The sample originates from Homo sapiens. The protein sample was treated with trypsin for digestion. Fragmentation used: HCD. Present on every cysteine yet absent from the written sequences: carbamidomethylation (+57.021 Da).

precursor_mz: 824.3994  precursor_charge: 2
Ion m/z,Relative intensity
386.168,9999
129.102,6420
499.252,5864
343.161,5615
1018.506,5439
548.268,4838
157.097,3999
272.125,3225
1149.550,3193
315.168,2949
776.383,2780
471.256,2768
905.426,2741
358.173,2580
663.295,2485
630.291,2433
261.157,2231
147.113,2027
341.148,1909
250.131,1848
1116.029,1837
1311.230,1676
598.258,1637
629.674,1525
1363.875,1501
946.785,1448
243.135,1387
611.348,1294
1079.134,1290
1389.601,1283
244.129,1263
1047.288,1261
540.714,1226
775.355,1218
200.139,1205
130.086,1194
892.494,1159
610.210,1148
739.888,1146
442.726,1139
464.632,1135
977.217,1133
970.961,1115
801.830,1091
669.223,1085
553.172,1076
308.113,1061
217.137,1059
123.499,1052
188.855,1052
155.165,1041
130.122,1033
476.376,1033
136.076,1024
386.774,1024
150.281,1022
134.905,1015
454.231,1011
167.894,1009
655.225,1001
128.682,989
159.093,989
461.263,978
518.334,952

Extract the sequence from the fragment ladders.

From precursor m/z 824.3994 and charge 2+, the neutral mass comes to 1646.784 Da.

From the C-terminus, the y series, with water plus one proton (19.018) as its origin:
y1 147.113: +128.095 = K
y2 261.157: +114.044 = N
y? 548.268: +287.111 = perhaps T + W (order unknown)
y? 663.295: +115.027 = D
y? 776.383: +113.088 = L/I
y? 905.426: +129.043 = E
y? 1018.506: +113.080 = L/I
y? 1149.550: +131.044 = M
The whole peptide (MH+) lies 498.24 above the last y ion, matching a gap, left open

Series: b; read from: N-terminus; start: a proton (1.007):
b? 157.097: +156.090 = perhaps R, or G + V (order unknown)
b? 272.125: +115.028 = D
b? 386.168: +114.043 = N
b? 499.252: +113.084 = L/I
b? 630.291: +131.039 = M

What the steps support is [156.090]DNLMLELD[287.111]NK; they leave the rest open. Mass does not tell L from I, so L stands for either.

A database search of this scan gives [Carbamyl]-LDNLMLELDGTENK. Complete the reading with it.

- [Carbamyl]-L: calculated 156.090, observed 156.090
- GTE: calculated 287.112, observed 287.111
The peptide's calculated mass is 1646.782 Da.

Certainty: 99%
Matched peaks: 129.10 = a1, 130.09 = y1-NH3, 147.11 = y1, 157.10 = b1, 243.14 = int(LE), 244.13 = a2, 261.16 = y2, 272.13 = b2, 343.16 = int(DNL), 358.17 = a3, 386.17 = b3, 471.26 = a4, 499.25 = b4, 548.27 = y5, 630.29 = b5, 663.30 = y6, 776.38 = y7, 905.43 = y8, 1018.51 = y9, 1149.55 = y10